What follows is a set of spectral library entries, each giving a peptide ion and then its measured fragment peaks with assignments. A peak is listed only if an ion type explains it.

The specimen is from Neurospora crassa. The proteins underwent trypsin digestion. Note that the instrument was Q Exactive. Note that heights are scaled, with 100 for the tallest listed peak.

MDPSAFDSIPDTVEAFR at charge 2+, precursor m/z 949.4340
104.054 | 5 (immonium M)
120.081 | 31 (immonium F)
157.098 | 10 (int. PS-CO)
167.082 | 20 (int. PS-H2O)
175.119 | 17 (y1)
183.114 | 4 (int. SI-H2O)
185.093 | 21 (int. PS)
191.118 | 5 (int. AF-CO)
201.124 | 4 (int. SI)
213.087 | 5 (int. DP)
219.080 | 4 (a2)
219.113 | 4 (int. AF)
238.119 | 30 (int. PSA-H2O)
247.075 | 9 (b2)
256.129 | 20 (int. PSA)
263.103 | 4 (int. FD)
314.136 | 4 (int. PDT)
322.187 | 4 (y2)
334.139 | 5 (int. AFD)
371.158 | 4 (int. DPSA)
393.225 | 17 (y3)
403.198 | 5 (int. PSAF)
413.149 | 5 (b4-H2O)
421.172 | 3 (int. SAFD)
484.186 | 6 (b5-H2O)
502.198 | 7 (b5)
518.226 | 22 (int. PSAFD)
522.267 | 5 (y4)
542.243 | 4 (int. PDTVE)
605.256 | 4 (int. PSAFDS)
649.263 | 5 (b6)
722.384 | 34 (y6)
837.409 | 4 (y7)
917.445 | 4 (y8-NH3)
934.464 | 100 (y8)
1047.554 | 11 (y9)
1134.582 | 23 (y10)
1249.612 | 20 (y11)
1396.668 | 11 (y12)
Confidence: very high

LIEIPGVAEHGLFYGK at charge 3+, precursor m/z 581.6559
102.055 | 10 (immonium E)
110.072 | 55 (immonium H)
120.081 | 94 (immonium F)
127.087 | 7 (int. PG-CO)
129.103 | 54 (y1-H2O)
130.087 | 22 (y1-NH3)
136.076 | 42 (immonium Y)
143.118 | 10 (int. VA-CO)
147.113 | 34 (y1)
155.082 | 47 (int. PG)
171.113 | 12 (int. VA)
186.124 | 10 (y2-H2O)
199.181 | 100 (a2)
204.135 | 26 (y2)
215.139 | 41 (int. IE-CO)
227.176 | 45 (b2)
233.165 | 17 (int. LF-CO)
243.134 | 19 (int. IE)
254.150 | 24 (int. PGV)
261.160 | 8 (int. LF)
325.187 | 10 (int. PGVA)
356.217 | 16 (b3)
367.198 | 11 (y3)
411.218 | 7 (y7++)
454.230 | 8 (int. PGVAE)
514.267 | 14 (y4)
589.306 | 14 (y11++)
591.288 | 11 (int. PGVAEH)
637.831 | 22 (y12++)
684.371 | 19 (y6)
821.436 | 15 (y7)
1021.512 | 12 (y9)
Confidence: very high